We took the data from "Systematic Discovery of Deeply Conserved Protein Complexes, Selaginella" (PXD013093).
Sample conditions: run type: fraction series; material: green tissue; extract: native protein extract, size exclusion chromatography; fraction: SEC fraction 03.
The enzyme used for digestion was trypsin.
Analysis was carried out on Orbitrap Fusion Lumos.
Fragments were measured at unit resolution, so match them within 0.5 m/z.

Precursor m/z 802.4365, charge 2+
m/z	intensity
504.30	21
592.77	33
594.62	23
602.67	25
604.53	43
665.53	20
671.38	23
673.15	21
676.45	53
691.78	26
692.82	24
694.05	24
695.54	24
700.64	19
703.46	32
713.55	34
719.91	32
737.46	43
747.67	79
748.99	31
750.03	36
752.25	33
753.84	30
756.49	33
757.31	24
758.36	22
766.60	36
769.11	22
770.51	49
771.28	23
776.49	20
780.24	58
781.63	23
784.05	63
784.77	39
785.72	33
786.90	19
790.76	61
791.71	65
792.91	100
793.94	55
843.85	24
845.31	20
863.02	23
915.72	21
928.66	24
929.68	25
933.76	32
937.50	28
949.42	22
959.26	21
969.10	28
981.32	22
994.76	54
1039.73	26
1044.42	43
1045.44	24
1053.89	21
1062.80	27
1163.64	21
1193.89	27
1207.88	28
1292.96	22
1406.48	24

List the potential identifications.
VVLVMESVADDLVSK, 0.99

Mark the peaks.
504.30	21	none
592.77	33	none
594.62	23	none
602.67	25	none
604.53	43	none
665.53	20	none
671.38	23	b6
673.15	21	none
676.45	53	y6
691.78	26	none
692.82	24	none
694.05	24	none
695.54	24	none
700.64	19	none
703.46	32	y13++
713.55	34	none
719.91	32	none
737.46	43	none
747.67	79	y7
748.99	31	none
750.03	36	none
752.25	33	none
753.84	30	none
756.49	33	none
757.31	24	none
758.36	22	none
766.60	36	none
769.11	22	none
770.51	49	none
771.28	23	none
776.49	20	none
780.24	58	none
781.63	23	none
784.05	63	none
784.77	39	none
785.72	33	none
786.90	19	none
790.76	61	none
791.71	65	none
792.91	100	none
793.94	55	none
843.85	24	none
845.31	20	none
863.02	23	none
915.72	21	y9-H2O
928.66	24	b9
929.68	25	none
933.76	32	y9
937.50	28	none
949.42	22	none
959.26	21	none
969.10	28	none
981.32	22	none
994.76	54	none
1039.73	26	none
1044.42	43	none
1045.44	24	none
1053.89	21	none
1062.80	27	y10
1163.64	21	none
1193.89	27	y11
1207.88	28	none
1292.96	22	y12
1406.48	24	none

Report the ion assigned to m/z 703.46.
At m/z 703.46 the ion is y13++, which denotes the last 13 residues (LVMESVADDLVSK), charge 2+.

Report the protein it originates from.
NADP-dependent glyceraldehyde-3-phosphate dehydrogenase (SELMODRAFT_270375, D8QWI7), residues 304 to 318.